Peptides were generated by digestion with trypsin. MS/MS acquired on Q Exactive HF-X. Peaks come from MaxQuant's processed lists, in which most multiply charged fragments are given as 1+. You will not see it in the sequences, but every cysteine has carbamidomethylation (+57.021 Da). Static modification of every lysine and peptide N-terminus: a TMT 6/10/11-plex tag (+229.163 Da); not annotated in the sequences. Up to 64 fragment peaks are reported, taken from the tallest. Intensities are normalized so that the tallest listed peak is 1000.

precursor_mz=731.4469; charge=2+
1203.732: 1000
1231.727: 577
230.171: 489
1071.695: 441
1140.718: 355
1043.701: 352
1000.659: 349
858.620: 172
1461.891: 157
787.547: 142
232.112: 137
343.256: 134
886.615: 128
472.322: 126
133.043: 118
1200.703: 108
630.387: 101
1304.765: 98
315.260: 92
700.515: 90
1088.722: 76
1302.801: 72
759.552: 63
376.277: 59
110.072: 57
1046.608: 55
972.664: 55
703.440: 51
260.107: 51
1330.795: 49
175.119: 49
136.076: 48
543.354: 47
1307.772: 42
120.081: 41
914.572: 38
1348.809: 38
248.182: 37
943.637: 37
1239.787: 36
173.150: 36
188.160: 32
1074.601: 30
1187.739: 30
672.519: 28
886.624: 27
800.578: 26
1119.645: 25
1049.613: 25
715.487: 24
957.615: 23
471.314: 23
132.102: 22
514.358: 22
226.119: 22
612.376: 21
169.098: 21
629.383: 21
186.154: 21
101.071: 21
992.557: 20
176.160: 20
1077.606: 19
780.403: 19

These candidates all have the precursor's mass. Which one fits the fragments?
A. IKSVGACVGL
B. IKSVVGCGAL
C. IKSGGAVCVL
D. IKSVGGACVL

(D)
b and y ions matched: 9 for A, 8 for B, 8 for C and 12 for D.

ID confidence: secure
Fragment ions: {"y1": 132.102, "imm C(cam)": 133.043, "cleaved tag": 230.171, "a1": 315.260, "b1": 343.256, "b5^2+": 472.322, "a2": 672.519, "b2": 700.515, "a3": 759.552, "b3": 787.547, "a4": 858.620, "b4": 886.615, "b5": 943.637, "a6": 972.664, "b6": 1000.659, "a7": 1043.701, "b7": 1071.695, "y9": 1119.645, "a8": 1203.732, "b8": 1231.727, "a9": 1302.801, "b9": 1330.795, "precursor": 1461.891}